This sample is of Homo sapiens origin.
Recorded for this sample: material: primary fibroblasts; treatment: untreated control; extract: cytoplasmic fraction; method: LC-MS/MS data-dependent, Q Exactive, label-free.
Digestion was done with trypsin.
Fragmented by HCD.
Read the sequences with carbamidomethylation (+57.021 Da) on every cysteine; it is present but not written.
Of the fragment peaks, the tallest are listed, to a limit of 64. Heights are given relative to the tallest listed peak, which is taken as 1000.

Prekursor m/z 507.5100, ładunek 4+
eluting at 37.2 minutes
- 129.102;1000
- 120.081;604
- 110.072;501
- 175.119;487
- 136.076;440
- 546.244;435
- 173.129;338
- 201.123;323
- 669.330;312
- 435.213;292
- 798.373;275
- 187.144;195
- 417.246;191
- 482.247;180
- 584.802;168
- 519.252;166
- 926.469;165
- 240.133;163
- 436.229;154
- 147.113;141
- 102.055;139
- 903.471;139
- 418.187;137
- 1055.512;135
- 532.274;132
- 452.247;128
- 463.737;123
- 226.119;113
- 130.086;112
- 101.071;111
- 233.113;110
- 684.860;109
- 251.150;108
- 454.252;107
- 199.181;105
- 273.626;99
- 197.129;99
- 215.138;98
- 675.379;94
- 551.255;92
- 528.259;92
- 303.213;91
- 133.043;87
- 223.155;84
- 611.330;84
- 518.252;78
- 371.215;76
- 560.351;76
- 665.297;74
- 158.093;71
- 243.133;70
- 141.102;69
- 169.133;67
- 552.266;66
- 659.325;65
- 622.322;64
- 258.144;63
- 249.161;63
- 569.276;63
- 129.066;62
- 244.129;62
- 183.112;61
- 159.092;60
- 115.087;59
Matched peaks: 175.119 y1, 417.246 y3, 532.274 y4, 669.330 y5, 798.373 y6, 926.469 y7, 463.737 y7²⁺, 1055.512 y8, 528.259 y8²⁺, 584.802 y9²⁺, 684.860 y11²⁺, 418.187 b3, 546.244 b4, 273.626 b4²⁺, 659.325 b5, 158.093 y1-NH3, 519.252 y8-H2O²⁺, 482.247 b4-CH4SO, 518.252 a4, 101.071 immonium Q, 102.055 immonium E, 110.072 immonium H
ID: RM[Oxidation]NQLSLLEKEHDLER
Estimated probability: 90%
Lower-ranked matches: n/a
Modified residues: oxidation on M2 | Intensity explained: 40% | Species: Homo sapiens | Observed mass: 2026.011 Da